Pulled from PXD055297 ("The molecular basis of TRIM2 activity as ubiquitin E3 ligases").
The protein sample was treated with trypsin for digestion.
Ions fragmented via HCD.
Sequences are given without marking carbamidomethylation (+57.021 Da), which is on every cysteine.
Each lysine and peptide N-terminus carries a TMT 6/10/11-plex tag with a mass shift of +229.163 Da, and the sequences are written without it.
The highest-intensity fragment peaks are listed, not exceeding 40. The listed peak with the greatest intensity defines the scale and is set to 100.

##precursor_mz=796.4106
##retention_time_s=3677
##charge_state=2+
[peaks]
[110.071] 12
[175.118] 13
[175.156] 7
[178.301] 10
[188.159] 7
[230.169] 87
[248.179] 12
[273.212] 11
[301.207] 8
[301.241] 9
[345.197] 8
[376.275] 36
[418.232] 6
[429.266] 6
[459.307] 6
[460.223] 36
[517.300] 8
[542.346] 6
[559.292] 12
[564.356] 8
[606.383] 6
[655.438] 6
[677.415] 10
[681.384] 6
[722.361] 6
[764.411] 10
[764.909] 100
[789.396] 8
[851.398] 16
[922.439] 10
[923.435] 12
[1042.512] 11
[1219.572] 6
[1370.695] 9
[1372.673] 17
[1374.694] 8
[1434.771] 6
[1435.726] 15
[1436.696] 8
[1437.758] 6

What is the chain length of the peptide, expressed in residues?
The peptide has 9 residues.

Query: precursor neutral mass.
1590.807 Da, found by subtracting 1.00728 from the m/z and multiplying the difference by 2.

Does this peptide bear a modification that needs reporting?
Yes. To report: oxidation on M8.

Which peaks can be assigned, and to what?
whole tag (230.169), y1 (376.275), b2 (460.223), b5 (851.398), b3 (559.292), p-CH4SO^2 (764.411), y4-CH4SO (677.415), b6 (922.439), b1 (345.197), b4 (722.361), y3-CH4SO (606.383)

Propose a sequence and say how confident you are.
  DDVYEAFM[Oxidation]K [99%]

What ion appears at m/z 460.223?
The annotation at m/z 460.223 is b2, which stands for the first 2 residues (DD), charge 1+.